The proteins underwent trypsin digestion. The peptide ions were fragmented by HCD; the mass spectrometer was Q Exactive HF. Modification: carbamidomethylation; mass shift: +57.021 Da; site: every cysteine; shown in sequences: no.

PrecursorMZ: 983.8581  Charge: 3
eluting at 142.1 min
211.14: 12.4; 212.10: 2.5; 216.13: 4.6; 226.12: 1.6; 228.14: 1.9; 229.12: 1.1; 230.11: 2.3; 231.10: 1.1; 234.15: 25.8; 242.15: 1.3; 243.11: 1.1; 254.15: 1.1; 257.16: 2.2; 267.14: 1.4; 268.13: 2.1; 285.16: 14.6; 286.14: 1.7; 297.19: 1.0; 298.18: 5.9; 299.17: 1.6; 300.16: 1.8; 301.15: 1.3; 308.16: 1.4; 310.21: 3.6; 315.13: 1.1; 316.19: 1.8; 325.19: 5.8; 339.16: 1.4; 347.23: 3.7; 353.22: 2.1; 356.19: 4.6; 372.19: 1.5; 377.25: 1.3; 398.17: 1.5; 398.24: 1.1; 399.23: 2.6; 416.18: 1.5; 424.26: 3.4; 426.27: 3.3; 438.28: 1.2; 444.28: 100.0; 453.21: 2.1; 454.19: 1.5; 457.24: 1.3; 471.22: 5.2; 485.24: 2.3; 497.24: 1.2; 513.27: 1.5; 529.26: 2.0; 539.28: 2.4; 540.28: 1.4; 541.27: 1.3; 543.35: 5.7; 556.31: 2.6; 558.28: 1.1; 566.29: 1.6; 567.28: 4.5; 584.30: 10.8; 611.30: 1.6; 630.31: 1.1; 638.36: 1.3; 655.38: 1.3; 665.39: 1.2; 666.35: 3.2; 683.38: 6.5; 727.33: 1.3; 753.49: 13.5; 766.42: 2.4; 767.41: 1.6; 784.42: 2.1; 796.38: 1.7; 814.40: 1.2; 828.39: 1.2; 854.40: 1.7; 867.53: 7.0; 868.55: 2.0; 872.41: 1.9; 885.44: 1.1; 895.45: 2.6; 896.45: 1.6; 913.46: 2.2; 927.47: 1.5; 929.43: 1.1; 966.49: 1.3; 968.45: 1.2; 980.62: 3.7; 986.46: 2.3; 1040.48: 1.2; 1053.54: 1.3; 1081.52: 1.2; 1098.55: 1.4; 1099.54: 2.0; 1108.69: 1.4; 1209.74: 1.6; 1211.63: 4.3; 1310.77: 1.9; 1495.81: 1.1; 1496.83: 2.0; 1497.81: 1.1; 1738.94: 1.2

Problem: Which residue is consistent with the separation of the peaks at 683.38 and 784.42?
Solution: Gap: 101.04 | Match: threonine (T) | Residue mass: 101.05

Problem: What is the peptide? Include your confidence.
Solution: NAVADLVTEANLGGQGETTQLNPLVPISK (confidence 99%)

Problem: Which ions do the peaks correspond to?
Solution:
| m/z | ion |
|---|---|
| 211.14 | PL internal |
| 212.10 | NP internal |
| 216.13 | y2-H2O |
| 228.14 | NL internal |
| 229.12 | DL internal |
| 230.11 | TQ internal |
| 231.10 | TE internal |
| 234.15 | y2 |
| 242.15 | QL internal |
| 243.11 | GGQ internal |
| 257.16 | a3 |
| 267.14 | b3-H2O |
| 268.13 | b3-NH3 |
| 285.16 | b3 |
| 286.14 | VAD internal |
| 298.18 | PIS internal |
| 300.16 | ADL internal |
| 310.21 | PLV internal |
| 315.13 | EAN internal |
| 325.19 | LNP internal |
| 339.16 | b4-NH3 |
| 347.23 | y3 |
| 356.19 | b4 |
| 377.25 | y7^2+ |
| 399.23 | VADL internal |
| 416.18 | TEAN internal |
| 424.26 | NPLV internal |
| 426.27 | y4-H2O |
| 438.28 | LNPL internal |
| 444.28 | y4 |
| 453.21 | b5-H2O |
| 454.19 | b5-NH3 |
| 457.24 | TQLN internal |
| 471.22 | b5 |
| 543.35 | y5 |
| 556.31 | a6 |
| 566.29 | b6-H2O |
| 567.28 | b6-NH3 |
| 584.30 | b6 |
| 666.35 | b7-NH3 |
| 683.38 | b7 |
| 753.49 | y7 |
| 784.42 | b8 |
| 867.53 | y8 |
| 895.45 | b9-H2O |
| 896.45 | b9-NH3 |
| 913.46 | b9 |
| 966.49 | b10-H2O |
| 980.62 | y9 |
| 1081.52 | b11-NH3 |
| 1098.55 | b11 |
| 1211.63 | b12 |
| 1310.77 | y12 |
| 1496.83 | y14 |
| 1738.94 | y17 |

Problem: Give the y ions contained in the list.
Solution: y2, y3, y4, y5, y7, y8, y9, y12, y14 and y17.

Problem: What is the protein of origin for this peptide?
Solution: MICOS complex subunit MIC60-2 (immt-2, Q9XXN2, Caenorhabditis elegans), residues 222 to 250.

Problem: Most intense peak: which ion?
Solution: Ion: y4. m/z: 444.28. Corresponds to the last 4 residues (PISK), charge 1+.